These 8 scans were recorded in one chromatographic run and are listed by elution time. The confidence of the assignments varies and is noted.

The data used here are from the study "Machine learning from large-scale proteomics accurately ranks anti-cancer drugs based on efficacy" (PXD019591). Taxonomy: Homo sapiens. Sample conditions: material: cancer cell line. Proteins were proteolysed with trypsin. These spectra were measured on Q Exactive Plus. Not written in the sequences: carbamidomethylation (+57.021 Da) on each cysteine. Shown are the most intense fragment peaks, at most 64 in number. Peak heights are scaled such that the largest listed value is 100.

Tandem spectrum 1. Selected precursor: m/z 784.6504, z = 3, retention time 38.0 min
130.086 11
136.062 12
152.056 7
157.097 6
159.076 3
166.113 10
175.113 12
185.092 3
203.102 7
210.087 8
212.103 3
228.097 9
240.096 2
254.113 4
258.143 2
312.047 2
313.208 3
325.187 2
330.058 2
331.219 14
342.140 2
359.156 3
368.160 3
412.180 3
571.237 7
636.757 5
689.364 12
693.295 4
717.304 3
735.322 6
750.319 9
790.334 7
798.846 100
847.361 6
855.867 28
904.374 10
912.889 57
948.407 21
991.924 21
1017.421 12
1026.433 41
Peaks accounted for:
159.08 → int SA
166.11 → y2^2
185.09 → b2-18
203.10 → b2
212.10 → int NP
313.21 → y2-18
325.19 → int PNL
331.22 → y2
359.16 → b4-98
368.16 → y5^2
571.24 → y8^2
636.76 → y9^2
693.30 → y10^2
717.30 → y5-18
735.32 → y5
750.32 → y11^2
790.33 → y12-17^2
798.85 → y12^2
847.36 → y13-17^2
855.87 → y13^2
904.37 → y14-17^2
912.89 → y14^2
948.41 → y15^2
991.92 → y16^2
1026.43 → y17-98^2
Assignment: TTS(ph)SANNPNLMYQDECDRR
ID confidence: probable

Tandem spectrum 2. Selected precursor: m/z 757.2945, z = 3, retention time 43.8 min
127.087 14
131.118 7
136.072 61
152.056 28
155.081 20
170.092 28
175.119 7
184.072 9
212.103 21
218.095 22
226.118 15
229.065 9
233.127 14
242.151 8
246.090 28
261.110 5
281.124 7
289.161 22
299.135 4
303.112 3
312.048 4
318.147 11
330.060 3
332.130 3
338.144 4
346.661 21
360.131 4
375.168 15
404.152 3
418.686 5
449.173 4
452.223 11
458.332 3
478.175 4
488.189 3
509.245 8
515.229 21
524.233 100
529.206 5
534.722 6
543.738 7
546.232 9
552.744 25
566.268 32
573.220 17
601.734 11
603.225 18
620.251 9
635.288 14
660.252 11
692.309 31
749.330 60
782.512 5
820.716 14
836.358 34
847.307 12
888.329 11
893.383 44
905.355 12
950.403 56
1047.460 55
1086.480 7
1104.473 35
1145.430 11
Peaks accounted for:
127.09 → int GP-28
155.08 → int GP
175.12 → y1
212.10 → int GGP
218.10 → a2
229.07 → b2-17
246.09 → b2
289.16 → y3
299.14 → int PGGS
303.11 → b3
318.15 → y7-98^2
346.66 → y8-98^2
360.13 → b4
375.17 → y9-98^2
418.69 → y10-98^2
452.22 → y4
509.25 → y5
524.23 → y13-98^2
546.23 → int PYGGGN
552.74 → y14-98^2
566.27 → y6
573.22 → y13^2
601.73 → y14^2
603.23 → b6-17
620.25 → b6
635.29 → y7-98
692.31 → y8-98
749.33 → y9-98
836.36 → y10-98
847.31 → y9
888.33 → b10-17
893.38 → y11-98
905.36 → b10
950.40 → y12-98
1047.46 → y13-98
1104.47 → y14-98
1145.43 → y13
Assignment: NMGGPYGGGNYGPGGSGGS(ph)GGYGGR
ID confidence: confident

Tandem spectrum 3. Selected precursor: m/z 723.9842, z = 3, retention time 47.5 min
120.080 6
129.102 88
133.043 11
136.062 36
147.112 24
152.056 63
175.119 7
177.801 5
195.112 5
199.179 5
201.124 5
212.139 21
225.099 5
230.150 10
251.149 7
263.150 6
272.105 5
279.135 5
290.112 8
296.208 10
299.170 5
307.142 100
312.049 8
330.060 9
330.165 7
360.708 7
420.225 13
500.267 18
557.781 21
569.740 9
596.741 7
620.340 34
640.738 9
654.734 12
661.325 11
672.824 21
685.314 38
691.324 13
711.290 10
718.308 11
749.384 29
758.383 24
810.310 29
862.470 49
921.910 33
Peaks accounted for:
129.10 → y1-18
133.04 → imm C(cam)
147.11 → y1
201.12 → int SL
212.14 → b2-18
230.15 → b2
251.15 → int HL
290.11 → y2-17
299.17 → b3-98
307.14 → y2
330.17 → int LES
420.23 → y3
500.27 → y8^2
557.78 → y9^2
620.34 → y5
654.73 → b11^2
672.82 → y11^2
691.32 → prec-98^3
718.31 → prec-17^3
749.38 → y6
810.31 → b14-18^2
862.47 → y7
921.91 → y16-98^2
Assignment: KTS(ph)DANETEDHLESLICK
ID confidence: probable

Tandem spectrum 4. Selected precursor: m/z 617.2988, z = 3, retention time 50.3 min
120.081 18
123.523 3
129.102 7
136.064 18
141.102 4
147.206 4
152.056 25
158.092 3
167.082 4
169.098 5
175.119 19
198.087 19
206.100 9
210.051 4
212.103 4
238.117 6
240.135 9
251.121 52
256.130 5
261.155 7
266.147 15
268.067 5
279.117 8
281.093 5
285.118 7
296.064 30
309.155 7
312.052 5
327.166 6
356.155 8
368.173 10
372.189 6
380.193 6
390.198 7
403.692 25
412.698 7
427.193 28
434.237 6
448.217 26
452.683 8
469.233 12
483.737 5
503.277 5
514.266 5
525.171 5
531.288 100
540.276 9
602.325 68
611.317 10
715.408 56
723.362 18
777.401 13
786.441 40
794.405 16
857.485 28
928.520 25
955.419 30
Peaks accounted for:
141.10 → int AP-28
158.09 → y1-17
169.10 → int AP
175.12 → y1
198.09 → b3-98
238.12 → int APS-18
240.14 → int AAP
256.13 → int APS
266.15 → y5^2
268.07 → a3
285.12 → b4-98
296.06 → b3
327.17 → int SAAP
356.16 → b5-98
427.19 → b6-98
434.24 → y4
514.27 → y5-17
525.17 → b6
531.29 → y5
602.33 → y6
715.41 → y7
786.44 → y8
857.49 → y9
928.52 → y10
Assignment: S(ph)GASAAPAASAAAALAPSATR
ID confidence: probable
Close rivals: SGAS(ph)AAPAASAAAALAPSATR, unlikely
The site of the modification is ambiguous.

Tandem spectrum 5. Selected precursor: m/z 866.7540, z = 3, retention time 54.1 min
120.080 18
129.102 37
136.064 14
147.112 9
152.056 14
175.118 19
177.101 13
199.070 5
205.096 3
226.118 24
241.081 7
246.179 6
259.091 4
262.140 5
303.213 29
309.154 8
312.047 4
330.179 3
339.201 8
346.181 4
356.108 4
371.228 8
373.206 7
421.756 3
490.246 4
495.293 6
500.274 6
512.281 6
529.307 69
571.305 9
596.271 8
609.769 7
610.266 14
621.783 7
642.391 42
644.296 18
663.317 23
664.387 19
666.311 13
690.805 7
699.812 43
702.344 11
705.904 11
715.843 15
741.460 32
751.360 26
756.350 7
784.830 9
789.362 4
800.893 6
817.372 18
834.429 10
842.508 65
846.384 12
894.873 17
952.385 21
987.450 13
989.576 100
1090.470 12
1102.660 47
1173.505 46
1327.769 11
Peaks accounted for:
120.08 → imm F
175.12 → y1
226.12 → int PQ
241.08 → int EE-18
259.09 → int EE
303.21 → y2
339.20 → int PQL
371.23 → b3
421.76 → y7^2
495.29 → y8^2
500.27 → b4
512.28 → y4-17
529.31 → y4
571.31 → b5
642.39 → y5
664.39 → y11^2
699.81 → b13-98^2
702.34 → b6
705.90 → y12-98^2
741.46 → y6
756.35 → b14-98^2
817.37 → b7
842.51 → y7
989.58 → y8
1090.47 → b10
1102.66 → y9
1173.51 → b11-98
1327.77 → y11
Assignment: KIEEAMDGSET(ph)PQLFTVLPEKR
ID confidence: confident

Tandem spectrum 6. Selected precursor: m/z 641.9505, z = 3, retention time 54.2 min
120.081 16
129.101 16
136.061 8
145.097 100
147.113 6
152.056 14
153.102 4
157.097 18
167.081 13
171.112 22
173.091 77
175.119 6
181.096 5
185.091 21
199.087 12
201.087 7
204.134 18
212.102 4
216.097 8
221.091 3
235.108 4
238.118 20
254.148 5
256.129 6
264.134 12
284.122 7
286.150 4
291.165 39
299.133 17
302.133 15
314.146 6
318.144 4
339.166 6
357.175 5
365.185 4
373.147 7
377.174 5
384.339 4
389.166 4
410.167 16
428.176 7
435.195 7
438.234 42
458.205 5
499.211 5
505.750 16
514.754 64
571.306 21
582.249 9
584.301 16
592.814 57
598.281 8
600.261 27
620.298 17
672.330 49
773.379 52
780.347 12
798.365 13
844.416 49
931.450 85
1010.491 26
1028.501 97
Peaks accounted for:
120.08 → imm F
129.10 → y1-18
145.10 → a2
147.11 → y1
157.10 → int PS-28
167.08 → int PS-18
173.09 → b2
185.09 → int PS
201.09 → int AE
204.13 → y2
216.10 → int SQ
235.11 → int SF
238.12 → int PSA-18
256.13 → int PSA
284.12 → b3-18
291.17 → y3
302.13 → b3
357.18 → int TPSA
389.17 → b4
438.23 → y4
499.21 → b5-18
505.75 → y10-18^2
514.75 → y10^2
600.26 → b6-98
672.33 → y6
773.38 → y7
798.37 → b8-98
844.42 → y8
931.45 → y9
1010.49 → y10-18
1028.50 → y10
Assignment: TAESQT(ph)PTPSATSFFSGK
ID confidence: probable

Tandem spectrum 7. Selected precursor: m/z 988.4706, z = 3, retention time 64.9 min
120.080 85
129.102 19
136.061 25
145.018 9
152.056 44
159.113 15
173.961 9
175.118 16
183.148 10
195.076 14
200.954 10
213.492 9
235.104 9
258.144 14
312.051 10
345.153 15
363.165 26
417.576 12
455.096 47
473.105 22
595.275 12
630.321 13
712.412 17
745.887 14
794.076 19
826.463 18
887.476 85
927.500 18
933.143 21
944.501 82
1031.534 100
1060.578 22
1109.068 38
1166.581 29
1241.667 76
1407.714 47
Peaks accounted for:
120.08 → imm F
129.10 → y1-18
235.10 → int SF
258.14 → y2-18
345.15 → b4-18
363.17 → b4
630.32 → b14-18^2
887.48 → y9
944.50 → y10
1031.53 → y11
1109.07 → y22-98^2
1241.67 → y13
Assignment: ASFGATGGPPAHLLT(ph)PS(ph)PLSGPGGSSLLEK
ID confidence: possible
Close rivals: AS(ph)FGATGGPPAHLLTPS(ph)PLSGPGGSSLLEK, unlikely
The site of the modification is ambiguous.

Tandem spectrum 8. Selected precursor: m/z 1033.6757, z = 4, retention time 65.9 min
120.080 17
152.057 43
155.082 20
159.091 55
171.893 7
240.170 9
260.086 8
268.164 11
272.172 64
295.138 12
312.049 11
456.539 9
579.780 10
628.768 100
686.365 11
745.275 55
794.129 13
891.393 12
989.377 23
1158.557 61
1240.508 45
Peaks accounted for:
120.08 → imm F
155.08 → int PG
159.09 → imm W
260.09 → int SGD
268.16 → int PGL
272.17 → y2
579.78 → y11-98^2
628.77 → y11^2
745.28 → b6
891.39 → y8-98
989.38 → y8
1158.56 → y11-98
1240.51 → b11-98
Assignment: DTFEHDPSES(ph)IDEFNKSSATSGDIWPGLSAYDNS(ph)PR
ID confidence: unlikely
Close rivals: DTFEHDPS(ph)ESIDEFNKSSATSGDIWPGLSAYDNS(ph)PR, unlikely; DTFEHDPSESIDEFNKSS(ph)ATSGDIWPGLSAYDNS(ph)PR, unlikely; DTFEHDPSESIDEFNKSSATS(ph)GDIWPGLSAYDNS(ph)PR, unlikely
The site of the modification is ambiguous.